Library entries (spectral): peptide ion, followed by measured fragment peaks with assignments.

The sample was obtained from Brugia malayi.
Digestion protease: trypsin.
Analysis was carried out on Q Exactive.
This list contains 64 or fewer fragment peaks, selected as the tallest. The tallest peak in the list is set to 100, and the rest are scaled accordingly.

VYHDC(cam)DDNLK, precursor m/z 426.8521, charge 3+
110.071,100 immonium H;
199.143,84;
301.128,47;
129.102,41 y1-H2O;
590.237,37 y9++;
147.112,34 y1;
130.086,34 y1-NH3;
136.075,31 immonium Y;
200.139,30;
284.101,22;
253.092,21;
115.087,20;
508.707,19 y8++;
166.060,18;
228.112,16;
260.196,15 y2;
879.350,14 y7;
183.112,13;
416.154,12 internal-YHD;
273.133,11;
120.081,10;
276.064,9;
581.727,9 y9-NH3++;
154.122,9;
391.091,9 internal-DC(cam)D;
155.117,8;
528.148,8 internal-HDC(cam)D;
489.264,7 y4;
175.118,7;
143.117,7;
201.122,7;
129.066,6;
228.133,6;
436.229,6;
133.060,6;
185.055,6;
374.238,5 y3;
102.055,5;
753.346,5;
583.245,5;
101.071,5;
127.086,5;
296.134,5;
920.280,5;
304.102,5;
116.071,5;
230.076,4;
199.107,4;
157.096,4;
757.218,4;
604.293,4 y5;
235.143,4 a2;
806.235,4;
400.197,4 b3;
115.050,4;
116.016,4;
133.042,4 immonium C(cam);
644.177,4;
468.217,4;
256.128,3;
398.144,3;
171.112,3;
102.091,3;
506.117,3 internal-DC(cam)DD
Estimated confidence: firm, 99%

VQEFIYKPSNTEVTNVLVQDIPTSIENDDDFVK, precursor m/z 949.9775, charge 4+
1379.629,100 y12;
228.134,75 b2;
690.318,72 y12++;
120.081,49 immonium F;
244.092,49 internal-QD;
357.176,42 b3;
129.102,42 y1-H2O;
925.967,38 b16++ 13C;
343.160,35 internal-VQD;
925.471,30 b16++;
117.102,25;
981.416,25 y8;
268.129,23 internal-PTS-H2O;
852.373,22 y7;
211.107,22 b2-NH3;
216.097,21 internal-NT;
147.113,20 y1;
277.118,19 internal-EF;
456.244,19 internal-LVQD;
982.010,18 b17++;
227.066,18;
171.112,16 internal-PT-CO;
201.123,16 internal-VT;
292.165,15 internal-YK;
1153.089,15 b20++;
1282.567,14 y11;
1181.529,14 y10;
258.108,14 internal-QE;
315.165,13 internal-VTN;
769.397,13;
199.107,13 internal-PT;
226.081,12;
136.075,12 immonium Y;
504.246,12 b4;
181.097,11 internal-PT-H2O;
250.117,11;
102.055,11 immonium E;
780.390,11 b6;
101.071,11 immonium Q;
942.446,10;
1032.045,10;
867.424,10 b15-NH3++;
1362.609,10 y12-NH3;
875.932,9 b15++;
130.086,9 y1-NH3;
246.181,9 y2;
213.159,9 internal-VL;
617.323,9 b5;
339.165,9 b3-H2O;
1094.492,9 y9;
173.128,9 internal-VT-CO;
945.627,9;
628.290,9 internal-PSNTEV;
390.202,9 internal-EFI;
1361.606,9 y12-H2O;
185.165,8 internal-VL-CO;
171.076,8;
286.139,8 internal-PTS;
569.328,8;
529.224,8 internal-PSNTE;
129.066,8;
718.854,8 b12++;
249.123,8 internal-EF-CO;
866.929,8 b15-H2O++
Estimated confidence: firm, 99%